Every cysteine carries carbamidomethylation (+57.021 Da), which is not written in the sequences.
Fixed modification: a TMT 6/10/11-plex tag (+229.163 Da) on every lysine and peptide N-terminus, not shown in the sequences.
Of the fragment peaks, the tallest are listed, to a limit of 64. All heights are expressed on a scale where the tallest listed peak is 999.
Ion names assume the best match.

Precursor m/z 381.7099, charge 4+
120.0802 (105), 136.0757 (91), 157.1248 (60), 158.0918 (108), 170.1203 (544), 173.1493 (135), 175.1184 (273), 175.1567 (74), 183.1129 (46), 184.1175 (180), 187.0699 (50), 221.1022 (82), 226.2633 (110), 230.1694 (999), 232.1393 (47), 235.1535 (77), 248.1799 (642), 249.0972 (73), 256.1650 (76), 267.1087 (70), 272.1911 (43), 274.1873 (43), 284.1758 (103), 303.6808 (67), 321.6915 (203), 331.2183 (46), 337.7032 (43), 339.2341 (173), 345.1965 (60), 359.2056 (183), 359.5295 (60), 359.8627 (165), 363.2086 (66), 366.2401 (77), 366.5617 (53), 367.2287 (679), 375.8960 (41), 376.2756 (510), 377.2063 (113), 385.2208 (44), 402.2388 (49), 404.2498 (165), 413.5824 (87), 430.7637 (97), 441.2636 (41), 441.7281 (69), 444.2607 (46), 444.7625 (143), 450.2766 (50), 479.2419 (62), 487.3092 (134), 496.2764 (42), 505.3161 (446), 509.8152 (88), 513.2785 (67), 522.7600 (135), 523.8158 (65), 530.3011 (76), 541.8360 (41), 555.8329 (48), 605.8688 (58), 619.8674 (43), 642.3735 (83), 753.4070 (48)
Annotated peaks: 184.1175 (b1^2) | 230.1694 (tag ion) | 284.1758 (b3^2) | 303.6808 (b4-18^2) | 321.6915 (y3^2) | 339.2341 (a1) | 367.2287 (b1) | 376.2756 (y1) | 377.2063 (b5^2) | 441.7281 (b6^2) | 479.2419 (y6^2) | 487.3092 (y2-18) | 505.3161 (y2) | 522.7600 (y7^2) | 642.3735 (y3) | 753.4070 (b5)
Rank 1: HLSGEEHEK, 0.99
Elemental formula: C60[13C]8H108N16[15N]2O21; Calculated mass: 1522.8146 Da; Explained intensity: 46%; Cleavages seen: 7 of 8; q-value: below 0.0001; Order taken from the database: G4-E5

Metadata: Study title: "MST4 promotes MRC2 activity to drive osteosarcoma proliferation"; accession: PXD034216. Species sampled: Homo sapiens. Recorded for this sample: strain: SaOS-2; material: osteosarcoma cells; tmt mix: MST4 overexpression and empty vector control, three replicates each. The digestion used trypsin. Measured on Orbitrap Fusion (HCD).